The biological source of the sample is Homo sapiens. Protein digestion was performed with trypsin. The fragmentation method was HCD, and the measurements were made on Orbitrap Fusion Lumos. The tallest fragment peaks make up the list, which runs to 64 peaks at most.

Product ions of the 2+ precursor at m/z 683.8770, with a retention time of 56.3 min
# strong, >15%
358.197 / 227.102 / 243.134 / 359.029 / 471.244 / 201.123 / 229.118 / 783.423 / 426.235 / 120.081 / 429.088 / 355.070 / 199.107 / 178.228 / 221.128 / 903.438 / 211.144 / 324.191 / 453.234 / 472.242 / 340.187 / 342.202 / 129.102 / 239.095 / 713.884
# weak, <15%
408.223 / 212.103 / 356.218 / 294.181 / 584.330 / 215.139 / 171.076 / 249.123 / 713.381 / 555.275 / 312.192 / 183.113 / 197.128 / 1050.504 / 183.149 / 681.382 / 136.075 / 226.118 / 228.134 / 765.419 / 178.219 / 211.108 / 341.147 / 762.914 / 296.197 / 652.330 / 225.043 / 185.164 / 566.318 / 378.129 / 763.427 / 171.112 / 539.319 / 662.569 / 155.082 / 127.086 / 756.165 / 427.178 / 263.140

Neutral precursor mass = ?
(m/z − 1.00728) × 2 = 1365.739 Da.

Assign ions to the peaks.
* 358.197 = y3 +PEL
* 472.242 = y4 +N
* 783.423 = y7 +PLT
* 229.118 = b2 +EV
* 342.202 = b3 +I
* 471.244 = b4 +E
* 584.330 = b5 +L
* 681.382 = b6 +P
* 243.134 = y2-H2O
* 340.187 = y3-H2O
* 555.275 = y5-H2O
* 765.419 = y7-H2O
* 211.108 = b2-H2O
* 324.191 = b3-H2O
* 453.234 = b4-H2O
* 566.318 = b5-H2O
* 201.123 = a2
* 294.181 = internal-PLT-H2O
* 312.192 = internal-PLT
* 341.147 = internal-NPE
* 356.218 = internal-IEL
* 426.235 = internal-PLTN
* 652.330 = internal-PLTNPE

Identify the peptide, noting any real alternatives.
EVIELPLTNPEL
Confidence: high

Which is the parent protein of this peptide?
26S proteasome regulatory subunit 10B (PSMC6, P62333), residues 147 to 158.

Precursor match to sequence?
From the calculated m/z, 683.8769, an error of +0.2 ppm follows.